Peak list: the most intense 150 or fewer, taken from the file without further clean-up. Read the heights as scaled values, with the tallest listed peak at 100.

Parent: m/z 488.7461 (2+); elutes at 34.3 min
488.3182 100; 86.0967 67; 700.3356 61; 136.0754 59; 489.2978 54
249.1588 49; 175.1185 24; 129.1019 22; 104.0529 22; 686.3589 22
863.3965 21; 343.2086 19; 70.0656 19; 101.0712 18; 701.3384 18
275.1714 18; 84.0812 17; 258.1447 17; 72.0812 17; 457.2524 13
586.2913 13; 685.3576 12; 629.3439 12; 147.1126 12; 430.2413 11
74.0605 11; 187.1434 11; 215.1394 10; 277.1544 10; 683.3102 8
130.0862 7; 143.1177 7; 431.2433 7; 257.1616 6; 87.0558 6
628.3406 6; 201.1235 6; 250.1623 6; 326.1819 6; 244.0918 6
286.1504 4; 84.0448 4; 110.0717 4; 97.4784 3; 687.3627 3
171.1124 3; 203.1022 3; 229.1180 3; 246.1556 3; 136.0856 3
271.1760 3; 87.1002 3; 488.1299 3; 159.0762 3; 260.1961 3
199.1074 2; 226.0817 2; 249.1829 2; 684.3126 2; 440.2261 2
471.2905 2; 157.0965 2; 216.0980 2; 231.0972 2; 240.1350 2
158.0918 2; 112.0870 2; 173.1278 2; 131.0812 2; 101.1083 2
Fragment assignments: 175.1185 [y1], 246.1556 [y2], 343.2086 [y3], 457.2524 [y4], 586.2913 [y5], 700.3356 [y6], 863.3965 [y7], 277.1544 [b2], 158.0918 [y1-NH3], 326.1819 [y3-NH3], 440.2261 [y4-NH3], 683.3102 [y6-NH3], 249.1588 [a2], 216.0980 [NE-CO internal], 226.0817 [NE-H2O internal], 244.0918 [NE internal], 70.0656 [immonium P], 84.0448 [immonium E-H2O], 86.0967 [immonium L/I], 87.0558 [immonium N], 112.0870 [immonium R-NH3], 136.0754 [immonium Y], 87.1002 [immonium L/I 13C], 250.1623 [a2 13C], 684.3126 [y6-NH3 13C], 701.3384 [y6 13C]
Candidates, best first: {"LYNENPAR": 0.99}
Chemical formula: C42H65N13O14 | Error: +0.3 ppm | Explained intensity: 47% | Source protein: tRNA(Thr) (cytosine(32)-N(3))-methyltransferase (ABP140, Q08641) | Precursor neutral mass: 975.478 Da

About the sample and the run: Organism: Saccharomyces cerevisiae. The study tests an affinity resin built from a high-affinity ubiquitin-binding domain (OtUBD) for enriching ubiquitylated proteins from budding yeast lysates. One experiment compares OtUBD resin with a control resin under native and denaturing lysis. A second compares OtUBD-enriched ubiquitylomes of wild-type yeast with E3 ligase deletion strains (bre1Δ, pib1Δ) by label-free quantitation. The sample: material: whole cell lysate, affinity pulldown eluate; medium: YPD; time: mid-exponential phase. Digest: trypsin. These spectra were measured on Q Exactive.